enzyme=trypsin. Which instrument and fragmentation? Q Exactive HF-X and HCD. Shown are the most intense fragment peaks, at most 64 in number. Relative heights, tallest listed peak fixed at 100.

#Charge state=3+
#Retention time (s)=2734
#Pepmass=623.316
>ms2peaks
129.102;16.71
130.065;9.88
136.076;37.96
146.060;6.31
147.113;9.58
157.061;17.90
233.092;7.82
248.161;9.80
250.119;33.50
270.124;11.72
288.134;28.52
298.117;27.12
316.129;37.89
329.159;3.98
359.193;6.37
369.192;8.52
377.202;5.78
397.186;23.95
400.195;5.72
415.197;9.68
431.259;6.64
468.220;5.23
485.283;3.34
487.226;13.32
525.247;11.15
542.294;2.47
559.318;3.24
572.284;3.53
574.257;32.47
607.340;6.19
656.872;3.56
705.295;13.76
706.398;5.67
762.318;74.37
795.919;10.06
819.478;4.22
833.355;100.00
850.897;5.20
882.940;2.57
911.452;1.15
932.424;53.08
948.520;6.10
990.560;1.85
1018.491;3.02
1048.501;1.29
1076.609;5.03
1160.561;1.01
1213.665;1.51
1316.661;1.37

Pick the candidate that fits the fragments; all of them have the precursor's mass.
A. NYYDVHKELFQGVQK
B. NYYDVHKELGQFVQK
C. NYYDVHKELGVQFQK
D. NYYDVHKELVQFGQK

A, peptide NYYDVHKELFQGVQK. Matched b and y ions stand at 12 for A, 10 for B, 10 for C and 10 for D.

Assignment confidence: very high, 99%
Peak labels: 147.113: y1; 431.259: y4; 559.318: y5; 706.398: y6; 819.478: y7; 948.520: y8; 1076.609: y9; 1213.665: y10; 607.340: y10^2+; 656.872: y11^2+; 795.919: y13^2+; 525.247: b8^2+; 129.102: y1-18; 542.294: y5-17; 250.119: a2; 136.076: immonium Y